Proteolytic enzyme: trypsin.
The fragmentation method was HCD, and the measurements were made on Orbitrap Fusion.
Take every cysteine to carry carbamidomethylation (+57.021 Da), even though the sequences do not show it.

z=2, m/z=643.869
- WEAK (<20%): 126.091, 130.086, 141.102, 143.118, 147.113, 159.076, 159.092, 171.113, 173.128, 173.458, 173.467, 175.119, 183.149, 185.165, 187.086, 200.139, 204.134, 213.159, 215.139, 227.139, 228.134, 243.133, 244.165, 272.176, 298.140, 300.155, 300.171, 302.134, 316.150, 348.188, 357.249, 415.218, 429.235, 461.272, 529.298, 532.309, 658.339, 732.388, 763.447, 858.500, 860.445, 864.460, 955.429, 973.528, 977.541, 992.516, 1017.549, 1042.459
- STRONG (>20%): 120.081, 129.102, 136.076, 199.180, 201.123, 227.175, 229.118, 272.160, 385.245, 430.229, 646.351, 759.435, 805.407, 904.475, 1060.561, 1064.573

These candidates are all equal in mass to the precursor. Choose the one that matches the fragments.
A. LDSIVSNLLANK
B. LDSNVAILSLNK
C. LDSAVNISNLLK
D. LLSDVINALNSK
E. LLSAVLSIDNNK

Option D.

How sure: very strong
Annotation:
| m/z | ion |
|---|---|
| 199.180 | a2 |
| 1060.561 | y10 |
| 227.175 | b2 |
| 759.435 | y7 |
| 129.102 | y1-18 |
| 646.351 | y6 |
| 147.113 | y1 |
| 348.188 | y3 |
| 973.528 | y9 |
| 858.500 | y8 |
| 302.134 | internal SDV |
| 130.086 | y1-17 |
| 532.309 | y5 |
| 298.140 | internal LSD-18 |
| 316.150 | internal LSD |
| 461.272 | y4 |
| 429.235 | b4 |
| 415.218 | internal LSDV |